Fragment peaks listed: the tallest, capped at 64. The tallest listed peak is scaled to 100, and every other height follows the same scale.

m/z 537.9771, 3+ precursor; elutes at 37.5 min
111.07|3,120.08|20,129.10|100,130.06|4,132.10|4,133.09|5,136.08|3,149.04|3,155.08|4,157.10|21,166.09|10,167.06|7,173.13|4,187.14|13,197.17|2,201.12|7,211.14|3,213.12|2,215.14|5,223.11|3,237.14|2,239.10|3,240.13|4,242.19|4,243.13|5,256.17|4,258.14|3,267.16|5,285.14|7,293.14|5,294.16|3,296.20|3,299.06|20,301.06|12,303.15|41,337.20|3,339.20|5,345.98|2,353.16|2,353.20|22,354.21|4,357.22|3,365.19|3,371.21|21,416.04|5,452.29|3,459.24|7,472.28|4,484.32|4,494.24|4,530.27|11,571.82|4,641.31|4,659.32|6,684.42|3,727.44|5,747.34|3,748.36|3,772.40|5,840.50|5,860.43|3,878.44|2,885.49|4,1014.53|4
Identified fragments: 120.08 -> imm. F; 129.10 -> a2; 157.10 -> b2; 166.09 -> y1; 173.13 -> internal VT-CO; 187.14 -> internal TI-CO; 201.12 -> internal VT; 215.14 -> internal TI; 237.14 -> internal VH; 240.13 -> internal KE-H2O; 242.19 -> internal IK; 243.13 -> internal EL; 256.17 -> b3; 258.14 -> internal KE; 285.14 -> y2-H2O; 294.16 -> internal GVH; 303.15 -> y2; 339.20 -> b4-H2O; 357.22 -> b4; 365.19 -> internal AGVH; 452.29 -> b5-H2O; 459.24 -> y4; 472.28 -> internal TIKE; 484.32 -> internal IKEL; 530.27 -> y5; 571.82 -> y10 2+; 641.31 -> y6-H2O; 659.32 -> y6; 727.44 -> b7; 772.40 -> y7; 885.49 -> y8; 1014.53 -> y9
Rank 1: GVVTIKELLEAGVHF
Est. probability: 99%
Calculated monoisotopic mass: 1610.9032 Da; Matched intensity: 65%; Bond coverage: 12 of 14; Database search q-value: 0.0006; Protein's organism: Nitrospira moscoviensis; Observed mass: 1610.909 Da

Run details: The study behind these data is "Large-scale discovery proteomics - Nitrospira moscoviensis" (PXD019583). Taxon: Nitrospira moscoviensis. Digested with chymotrypsin. The measurements were made on Q Exactive.